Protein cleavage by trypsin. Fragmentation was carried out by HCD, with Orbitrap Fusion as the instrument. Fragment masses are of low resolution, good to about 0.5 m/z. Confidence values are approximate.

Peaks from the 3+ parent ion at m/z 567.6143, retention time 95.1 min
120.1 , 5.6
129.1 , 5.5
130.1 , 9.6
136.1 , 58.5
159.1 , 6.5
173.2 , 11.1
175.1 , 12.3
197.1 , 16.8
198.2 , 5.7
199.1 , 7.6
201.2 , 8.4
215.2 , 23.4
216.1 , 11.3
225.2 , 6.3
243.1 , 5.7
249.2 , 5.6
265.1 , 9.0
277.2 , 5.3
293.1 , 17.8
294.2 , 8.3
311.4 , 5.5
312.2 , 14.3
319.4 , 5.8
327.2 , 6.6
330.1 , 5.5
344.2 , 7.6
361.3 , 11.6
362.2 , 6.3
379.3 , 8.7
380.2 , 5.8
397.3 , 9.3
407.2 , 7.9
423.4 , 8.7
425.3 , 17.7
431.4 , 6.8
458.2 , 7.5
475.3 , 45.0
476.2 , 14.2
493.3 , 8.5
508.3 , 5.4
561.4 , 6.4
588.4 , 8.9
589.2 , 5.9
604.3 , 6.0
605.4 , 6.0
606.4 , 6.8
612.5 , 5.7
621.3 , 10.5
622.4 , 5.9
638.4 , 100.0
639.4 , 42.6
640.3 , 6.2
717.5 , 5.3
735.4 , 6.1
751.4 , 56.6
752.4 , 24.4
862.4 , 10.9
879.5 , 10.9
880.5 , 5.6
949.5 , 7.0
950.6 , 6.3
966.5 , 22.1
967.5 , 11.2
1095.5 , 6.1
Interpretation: ELSLYESQLYNWR, probability 0.99
Mods: none; Elemental formula: C78H113N19O24; Calculated mass: 1699.8206 Da; Precursor mass error: +0.3 ppm; Bond coverage: 10 of 12; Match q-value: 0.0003; Measured neutral mass: 1699.821 Da
Fragment assignments:
638.4 y4
136.1 imm. Y
751.4 y5
475.3 y3
639.4 y4 iso1
752.4 y5 iso1
215.2 a2
966.5 y7
425.3 b4-H2O
312.2 b3-H2O
476.2 y3 iso1
175.1 y1
361.3 y2
967.5 y7 iso1
862.4 y6-NH3
879.5 y6
621.3 y4-NH3 or y9-NH3++
588.4 b5-H2O
344.2 y2-NH3
458.2 y3-NH3
949.5 y7-NH3
606.4 b5
159.1 imm. W
225.2 b2-H2O
735.4 b6
1095.5 y8
243.1 b2
880.5 y6 iso1
330.1 b3
717.5 b6-H2O